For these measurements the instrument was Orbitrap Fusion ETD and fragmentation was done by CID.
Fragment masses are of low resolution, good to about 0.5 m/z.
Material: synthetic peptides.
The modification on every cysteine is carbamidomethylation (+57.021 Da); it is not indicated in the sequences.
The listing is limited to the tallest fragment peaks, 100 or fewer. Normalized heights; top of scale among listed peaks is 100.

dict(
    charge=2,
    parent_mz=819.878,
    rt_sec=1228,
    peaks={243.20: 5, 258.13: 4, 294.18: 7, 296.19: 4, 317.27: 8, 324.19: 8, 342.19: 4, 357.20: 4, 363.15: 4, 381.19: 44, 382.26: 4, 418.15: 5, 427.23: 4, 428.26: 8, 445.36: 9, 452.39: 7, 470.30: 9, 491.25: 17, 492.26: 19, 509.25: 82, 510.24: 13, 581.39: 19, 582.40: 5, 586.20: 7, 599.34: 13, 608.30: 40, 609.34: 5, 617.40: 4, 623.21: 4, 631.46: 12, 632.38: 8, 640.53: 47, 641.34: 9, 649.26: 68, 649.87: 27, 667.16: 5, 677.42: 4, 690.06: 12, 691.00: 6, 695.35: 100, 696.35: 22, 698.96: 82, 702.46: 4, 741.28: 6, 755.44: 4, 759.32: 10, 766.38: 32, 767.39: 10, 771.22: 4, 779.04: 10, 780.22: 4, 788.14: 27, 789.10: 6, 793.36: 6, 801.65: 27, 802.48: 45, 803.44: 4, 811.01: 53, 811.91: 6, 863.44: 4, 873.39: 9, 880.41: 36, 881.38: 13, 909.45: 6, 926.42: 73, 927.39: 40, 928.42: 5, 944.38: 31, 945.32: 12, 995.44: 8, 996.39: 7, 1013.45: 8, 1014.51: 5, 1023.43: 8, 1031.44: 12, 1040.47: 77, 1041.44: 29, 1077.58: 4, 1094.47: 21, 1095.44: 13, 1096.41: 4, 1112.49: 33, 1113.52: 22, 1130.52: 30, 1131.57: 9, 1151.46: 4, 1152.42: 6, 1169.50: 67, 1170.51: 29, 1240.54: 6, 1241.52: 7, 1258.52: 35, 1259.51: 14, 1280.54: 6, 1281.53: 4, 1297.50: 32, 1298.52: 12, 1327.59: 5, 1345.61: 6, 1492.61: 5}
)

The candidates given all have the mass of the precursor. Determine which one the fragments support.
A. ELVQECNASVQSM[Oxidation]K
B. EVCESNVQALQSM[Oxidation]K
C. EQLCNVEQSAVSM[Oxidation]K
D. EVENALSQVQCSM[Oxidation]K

Option A: ELVQECNASVQSM[Oxidation]K. How many b and y ions match? 25 for A, 8 for B, 10 for C and 10 for D.

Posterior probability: 0.99
Peak identities: 294.18 = y(2); 381.19 = y(3); 509.25 = y(4); 608.30 = y(5); 695.35 = y(6); 766.38 = y(7); 880.41 = y(8); 1040.47 = y(9); 1169.50 = y(10); 1297.50 = y(11); 649.26 = y(11)^2+; 698.96 = y(12)^2+; 755.44 = y(13)^2+; 243.20 = b(2); 342.19 = b(3); 470.30 = b(4); 599.34 = b(5); 759.32 = b(6); 873.39 = b(7); 944.38 = b(8); 1031.44 = b(9); 1130.52 = b(10); 1258.52 = b(11); 1345.61 = b(12); 1492.61 = b(13); 363.15 = y(3)-H2O; 491.25 = y(4)-H2O; 492.26 = y(4)-NH3; 677.42 = y(6)-H2O; 863.44 = y(8)-NH3; 1023.43 = y(9)-NH3; 1151.46 = y(10)-H2O; 1152.42 = y(10)-NH3; 1280.54 = y(11)-NH3; 690.06 = y(12)-H2O^2+; 324.19 = b(3)-H2O; 452.39 = b(4)-H2O; 581.39 = b(5)-H2O; 741.28 = b(6)-H2O; 926.42 = b(8)-H2O; 1013.45 = b(9)-H2O; 1112.49 = b(10)-H2O; 1240.54 = b(11)-H2O; 1241.52 = b(11)-NH3; 1327.59 = b(12)-H2O; 811.01 = prec-H2O^2+; 382.26 = y(3) iso1; 510.24 = y(4) iso1; 609.34 = y(5) iso1; 696.35 = y(6) iso1; 767.39 = y(7) iso1; 881.38 = y(8) iso1; 927.39 = b(8)-H2O iso1; 945.32 = b(8) iso1; 1041.44 = y(9) iso1; 1131.57 = b(10) iso1; 1170.51 = y(10) iso1; 1259.51 = b(11) iso1; 1281.53 = y(11)-NH3 iso1; 1298.52 = y(11) iso1